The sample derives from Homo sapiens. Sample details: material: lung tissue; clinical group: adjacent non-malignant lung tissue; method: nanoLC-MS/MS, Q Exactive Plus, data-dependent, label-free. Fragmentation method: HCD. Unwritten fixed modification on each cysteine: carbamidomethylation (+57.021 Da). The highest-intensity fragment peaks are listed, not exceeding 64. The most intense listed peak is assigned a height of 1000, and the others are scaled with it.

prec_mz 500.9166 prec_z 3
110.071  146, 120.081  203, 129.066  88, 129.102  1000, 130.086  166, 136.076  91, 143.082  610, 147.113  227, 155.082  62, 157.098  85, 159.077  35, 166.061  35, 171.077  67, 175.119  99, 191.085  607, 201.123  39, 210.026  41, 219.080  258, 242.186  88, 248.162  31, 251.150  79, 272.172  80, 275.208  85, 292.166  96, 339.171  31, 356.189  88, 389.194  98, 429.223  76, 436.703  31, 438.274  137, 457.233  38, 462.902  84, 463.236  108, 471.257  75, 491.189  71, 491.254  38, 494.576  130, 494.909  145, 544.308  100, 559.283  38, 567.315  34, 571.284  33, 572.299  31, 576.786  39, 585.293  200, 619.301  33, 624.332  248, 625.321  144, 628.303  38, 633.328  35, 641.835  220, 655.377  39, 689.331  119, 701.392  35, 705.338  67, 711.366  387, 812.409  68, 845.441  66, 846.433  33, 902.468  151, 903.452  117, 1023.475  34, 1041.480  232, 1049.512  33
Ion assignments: {"129.102": "y1-H2O", "191.085": "a2", "711.366": "y6", "219.080": "b2", "624.332": "y5", "1041.480": "y9", "147.113": "y1", "641.835": "y11^2+", "585.293": "y10^2+", "130.086": "y1-NH3", "494.909": "precursor-H2O^3+", "438.274": "y3", "689.331": "b6", "292.166": "internal YK", "136.076": "imm(Y)", "356.189": "y6^2+", "242.186": "internal IK", "275.208": "y2", "471.257": "internal IKND", "812.409": "y7", "576.786": "y10-NH3^2+", "633.328": "y11-NH3^2+", "1023.475": "y9-H2O", "567.315": "y4"}
Best candidate: SMIKNDTSGEYKK (firm)
Mods: none
Chemical formula: C63H105N17O23S
Monoisotopic mass: 1499.7290 Da
Error: -0.7 ppm
Explained intensity: 58%
Bonds covered: 10 of 12
From protein: Annexin A6 (ANXA6, P08133)
Position in protein: 303-315
Organism: Homo sapiens
Precursor neutral mass: 1499.728 Da
Residues whose order the peaks leave open: S1-M2, N5-D6